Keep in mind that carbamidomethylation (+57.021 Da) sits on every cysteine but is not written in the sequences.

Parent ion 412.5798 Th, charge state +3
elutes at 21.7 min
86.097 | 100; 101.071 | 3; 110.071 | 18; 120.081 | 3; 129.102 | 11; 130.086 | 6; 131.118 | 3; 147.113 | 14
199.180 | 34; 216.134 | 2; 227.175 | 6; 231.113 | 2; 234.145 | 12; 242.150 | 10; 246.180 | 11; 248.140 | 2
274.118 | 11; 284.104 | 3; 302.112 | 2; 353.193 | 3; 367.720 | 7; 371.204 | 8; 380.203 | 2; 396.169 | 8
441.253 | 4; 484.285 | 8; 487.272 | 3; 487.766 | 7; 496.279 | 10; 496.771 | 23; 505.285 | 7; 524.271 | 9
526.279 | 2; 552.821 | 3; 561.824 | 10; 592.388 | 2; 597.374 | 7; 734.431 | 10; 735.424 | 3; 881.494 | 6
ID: LIQFHLLHSK 0.99
Mods: none | Elemental formula: C59H94N16O13 | Theoretical neutral mass: 1234.7186 Da | Mass error: -0.9 ppm | Explained intensity: 83% | Bonds covered: 9 of 9 | Observed mass: 1234.718 Da | Residues the ladder does not order: none
Explained peaks: imm. L/I at 86.097, imm. Q at 101.071, imm. H at 110.071, imm. F at 120.081, y1-H2O at 129.102, y1-NH3 at 130.086, y1 at 147.113, a2 at 199.180, y2-H2O at 216.134, b2 at 227.175, y2 at 234.145, IQ internal at 242.150, y3-H2O at 353.193, y6(2+) at 367.720, y3 at 371.204, y7(2+) at 441.253, y4 at 484.285, y8-H2O(2+) at 496.279, y8-NH3(2+) at 496.771, y8(2+) at 505.285, IQFH internal at 526.279, y9-H2O(2+) at 552.821, y9(2+) at 561.824, y5 at 597.374, y6 at 734.431, b6-NH3 at 735.424, y7 at 881.494

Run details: Organism: Homo sapiens. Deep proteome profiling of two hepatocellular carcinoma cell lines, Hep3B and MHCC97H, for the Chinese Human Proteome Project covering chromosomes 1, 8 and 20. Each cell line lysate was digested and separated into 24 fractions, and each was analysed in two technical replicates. Recorded for this sample: run type: fraction series; strain: Hep3B; material: cells; health: hepatocellular carcinoma; method: Q Exactive, data-dependent LC-MS/MS; fraction: fraction 21. Fragmentation technique: HCD.